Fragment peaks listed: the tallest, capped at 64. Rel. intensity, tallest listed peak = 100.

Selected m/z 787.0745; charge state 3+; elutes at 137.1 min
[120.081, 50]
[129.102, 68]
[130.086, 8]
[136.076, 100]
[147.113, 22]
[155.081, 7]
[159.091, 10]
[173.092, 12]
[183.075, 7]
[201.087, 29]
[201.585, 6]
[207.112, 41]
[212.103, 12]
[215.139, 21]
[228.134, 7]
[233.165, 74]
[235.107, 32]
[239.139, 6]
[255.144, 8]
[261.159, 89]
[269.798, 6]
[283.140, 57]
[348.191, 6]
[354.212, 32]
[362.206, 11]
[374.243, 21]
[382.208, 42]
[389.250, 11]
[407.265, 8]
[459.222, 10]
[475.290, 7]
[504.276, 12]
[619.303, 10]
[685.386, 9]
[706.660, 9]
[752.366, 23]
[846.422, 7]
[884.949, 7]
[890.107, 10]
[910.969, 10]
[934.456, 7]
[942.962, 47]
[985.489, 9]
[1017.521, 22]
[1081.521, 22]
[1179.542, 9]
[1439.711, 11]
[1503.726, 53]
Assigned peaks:
- y1, 147.113
- y3, 389.250
- y4, 504.276
- y5, 619.303
- y7, 846.422
- y9, 1179.542
- y12, 1503.726
- y12++, 752.366
- y17++, 942.962
- b2, 261.159
- b3, 374.243
- b4, 475.290
- y1-H2O, 129.102
- y1-NH3, 130.086
- y17-CH4SO++, 910.969
- y17-NH3++, 934.456
- a2, 233.165
- internal-PG, 155.081
- internal-PN, 212.103
- internal-LT, 215.139
- internal-NI, 228.134
- internal-PGGA, 283.140
- internal-FLT, 362.206
- internal-AVPN, 382.208
- imm(F), 120.081
- imm(W), 159.091
Candidate: IFLTPGGAVPNIWM[Oxidation]NIDDNKK
Probability: 99%
Mods: oxidation on M14
Elemental formula: C107H167N27O31S
Precursor mass error: -1.1 ppm
Backbone bonds with an ion: 10 of 20
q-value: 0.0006
Residues the ladder does not order: I1-F2, P5-V9, P10-I12, W13-M14, N15-I16, N19-K20

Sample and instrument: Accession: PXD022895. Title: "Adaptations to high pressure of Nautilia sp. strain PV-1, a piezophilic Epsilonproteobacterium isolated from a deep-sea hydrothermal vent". This one is from Nautilia sp. PV-1. Sample details: strain: PV-1; material: cells; genome: NZ_CP026530. The proteins underwent trypsin digestion. Acquired on Q Exactive HF.